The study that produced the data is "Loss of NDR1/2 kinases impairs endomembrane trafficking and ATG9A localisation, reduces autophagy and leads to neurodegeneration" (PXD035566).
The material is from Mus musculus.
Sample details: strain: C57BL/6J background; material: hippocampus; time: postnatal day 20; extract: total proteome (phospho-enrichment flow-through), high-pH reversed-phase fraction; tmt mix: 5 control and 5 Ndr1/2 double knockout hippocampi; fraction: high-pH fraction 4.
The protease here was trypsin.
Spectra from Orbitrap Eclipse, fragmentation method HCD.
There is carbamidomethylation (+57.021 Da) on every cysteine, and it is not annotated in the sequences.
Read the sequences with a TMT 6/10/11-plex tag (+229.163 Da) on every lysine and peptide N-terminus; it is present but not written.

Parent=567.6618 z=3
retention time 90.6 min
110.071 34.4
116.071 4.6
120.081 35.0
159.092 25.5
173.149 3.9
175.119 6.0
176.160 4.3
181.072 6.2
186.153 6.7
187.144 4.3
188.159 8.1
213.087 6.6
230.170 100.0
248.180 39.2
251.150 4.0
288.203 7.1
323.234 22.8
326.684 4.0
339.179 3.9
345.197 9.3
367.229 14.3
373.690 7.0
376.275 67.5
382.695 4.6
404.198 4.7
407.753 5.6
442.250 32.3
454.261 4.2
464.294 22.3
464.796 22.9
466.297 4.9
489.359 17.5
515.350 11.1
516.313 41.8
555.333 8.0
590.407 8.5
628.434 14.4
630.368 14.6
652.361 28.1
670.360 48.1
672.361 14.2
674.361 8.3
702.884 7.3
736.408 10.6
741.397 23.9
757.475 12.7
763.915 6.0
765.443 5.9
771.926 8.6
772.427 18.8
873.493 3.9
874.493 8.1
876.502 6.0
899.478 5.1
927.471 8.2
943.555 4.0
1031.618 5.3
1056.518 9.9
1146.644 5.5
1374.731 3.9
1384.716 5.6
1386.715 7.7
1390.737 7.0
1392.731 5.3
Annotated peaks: 376.275 = y1 +K; 323.234 = y3²⁺ +LR; 1031.618 = y6 +AWE; 516.313 = y6²⁺; 1146.644 = y7 +D; 630.368 = y8²⁺ +I; 442.250 = b2 +PD; 555.333 = b3 +I; 670.360 = b4 +D; 741.397 = b5 +A; 927.471 = b6 +W; 1056.518 = b7 +E; 515.350 = y2-NH3; 628.434 = y3-NH3; 757.475 = y4-NH3; 943.555 = y5-NH3; 899.478 = a6; 159.092 = imm. W; 230.170 = intact tag
Sequences that fit:
  PDIDAWELRK	99%
Mass error: -1.6 ppm | Intensity explained: 50% | Bond coverage: 7 of 9 | Source protein: Cytochrome c oxidase subunit 5A, mitochondrial (Cox5a, P12787) | Protein positions: 59-68 | Precursor neutral mass: 1699.964 Da | Order taken from the database: P1-D2, L8-R9